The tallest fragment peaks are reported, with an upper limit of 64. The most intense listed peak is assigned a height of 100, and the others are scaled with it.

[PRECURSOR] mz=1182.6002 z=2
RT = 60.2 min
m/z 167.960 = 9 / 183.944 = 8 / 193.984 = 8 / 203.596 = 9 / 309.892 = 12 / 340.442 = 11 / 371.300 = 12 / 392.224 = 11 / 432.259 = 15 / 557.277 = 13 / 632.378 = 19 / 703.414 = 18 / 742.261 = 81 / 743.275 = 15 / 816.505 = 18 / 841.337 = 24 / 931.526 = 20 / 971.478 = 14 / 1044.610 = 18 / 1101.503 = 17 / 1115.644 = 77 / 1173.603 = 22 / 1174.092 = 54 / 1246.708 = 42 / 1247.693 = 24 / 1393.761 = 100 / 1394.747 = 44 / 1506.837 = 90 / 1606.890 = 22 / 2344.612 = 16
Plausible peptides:
1) QESGNNEVIFMALDLASLASVR (0.90)
Modified residues: none
Theoretical neutral mass: 2363.1791 Da
Share of listed intensity explained: 66%
Cleavages seen: 9 of 21
Protein match: Dehydrogenase/reductase SDR family member 13 (DHRS13, Q6UX07)
Order not shown by the fragments: Q1-V8, F10-M11, S17-L18, A19-R22
Assignments: 432.259 y4, 632.378 y6, 703.414 y7, 816.505 y8, 931.526 y9, 1044.610 y10, 1115.644 y11, 1393.761 y13, 1506.837 y14, 742.261 b7-NH3, 841.337 b8-NH3, 1173.603 p-H2O++, 1174.092 p-NH3++

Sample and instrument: Sample origin: Homo sapiens. Protease: trypsin. Fragmentation used: HCD.